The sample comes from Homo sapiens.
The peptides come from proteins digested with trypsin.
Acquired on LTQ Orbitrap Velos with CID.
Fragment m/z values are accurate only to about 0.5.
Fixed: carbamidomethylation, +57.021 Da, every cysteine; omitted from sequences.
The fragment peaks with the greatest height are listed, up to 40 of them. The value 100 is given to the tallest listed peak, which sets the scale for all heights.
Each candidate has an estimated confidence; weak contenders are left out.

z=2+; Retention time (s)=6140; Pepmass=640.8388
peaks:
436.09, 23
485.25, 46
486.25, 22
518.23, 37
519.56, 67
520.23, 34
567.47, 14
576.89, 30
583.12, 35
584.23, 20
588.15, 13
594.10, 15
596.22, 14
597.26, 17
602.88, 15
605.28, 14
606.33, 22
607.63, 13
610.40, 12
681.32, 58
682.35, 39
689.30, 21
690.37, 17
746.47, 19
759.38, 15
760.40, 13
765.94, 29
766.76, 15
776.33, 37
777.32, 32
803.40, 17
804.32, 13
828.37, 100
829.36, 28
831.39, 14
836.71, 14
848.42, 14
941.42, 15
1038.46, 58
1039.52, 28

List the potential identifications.
AGNPIFYYVAR[Label:13C(6)15N(4)] (0.99)

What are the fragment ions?
436.09 [b(5)-NH3] | 518.23 [y(4)] | 520.23 [y(8)++] | 576.89 [y(9)++] | 605.28 [y(10)++] | 681.32 [y(5)] | 828.37 [y(6)] | 829.36 [y(6) isotope] | 941.42 [y(7)] | 1038.46 [y(8)] | 1039.52 [y(8) isotope]

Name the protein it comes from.
Neurofibromin (NF1, P21359), residues 1601 to 1611.

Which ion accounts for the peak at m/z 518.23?
m/z 518.23, ion y(4), the last 4 residues (YVAR), charge 1+.

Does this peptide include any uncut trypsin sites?
None.